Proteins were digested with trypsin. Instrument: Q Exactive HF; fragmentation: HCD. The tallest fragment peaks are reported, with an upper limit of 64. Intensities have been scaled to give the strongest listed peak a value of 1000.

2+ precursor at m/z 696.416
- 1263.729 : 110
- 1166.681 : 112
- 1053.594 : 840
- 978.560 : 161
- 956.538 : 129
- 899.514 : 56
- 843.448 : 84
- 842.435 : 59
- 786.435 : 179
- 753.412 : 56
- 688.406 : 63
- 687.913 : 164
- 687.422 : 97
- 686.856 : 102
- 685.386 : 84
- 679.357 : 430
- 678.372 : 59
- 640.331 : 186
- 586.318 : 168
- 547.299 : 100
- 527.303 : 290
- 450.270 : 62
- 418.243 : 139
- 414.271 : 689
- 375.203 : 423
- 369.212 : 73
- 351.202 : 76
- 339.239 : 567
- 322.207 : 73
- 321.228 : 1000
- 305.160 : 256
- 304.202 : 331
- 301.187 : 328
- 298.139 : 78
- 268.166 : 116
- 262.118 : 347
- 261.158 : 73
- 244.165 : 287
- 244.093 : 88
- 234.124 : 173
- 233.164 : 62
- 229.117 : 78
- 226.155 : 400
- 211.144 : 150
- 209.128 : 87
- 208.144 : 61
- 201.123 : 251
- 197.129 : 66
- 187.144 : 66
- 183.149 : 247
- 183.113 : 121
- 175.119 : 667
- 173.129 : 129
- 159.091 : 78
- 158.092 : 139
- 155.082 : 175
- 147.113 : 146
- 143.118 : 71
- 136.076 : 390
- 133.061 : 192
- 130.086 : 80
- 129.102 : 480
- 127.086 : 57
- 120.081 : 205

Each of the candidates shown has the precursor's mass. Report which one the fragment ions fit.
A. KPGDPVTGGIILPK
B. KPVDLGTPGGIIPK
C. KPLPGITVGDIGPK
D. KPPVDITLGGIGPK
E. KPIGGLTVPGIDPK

Choose C, KPLPGITVGDIGPK. Matched b and y ions: 5 for A, 5 for B, 16 for C, 8 for D and 8 for E.

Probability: 0.99
Marked peaks: 321.228 is b3-H2O+ | 1053.594 is y11+ | 414.271 is y4+ | 339.239 is b3+ | 129.102 is y1-H2O+ | 226.155 is b2+ | 301.187 is y3+ | 527.303 is y11++ | 244.165 is y2+ | 201.123 is int TV | 183.149 is int PL-CO | 786.435 is y8+ | 155.082 is int PG | 586.318 is y6+ | 978.560 is b10+ | 211.144 is int PL | 147.113 is y1+ | 956.538 is y10+ | 173.129 is int TV-CO | 183.113 is int TV-H2O | 268.166 is int LPG | 1166.681 is y12+ | 1263.729 is y13+ | 209.128 is b2-NH3+ | 685.386 is y7+ | 130.086 is y1-NH3+ | 229.117 is int DI | 369.212 is int PGIT | 208.144 is b2-H2O+ | 127.086 is int PG-CO | 899.514 is y9+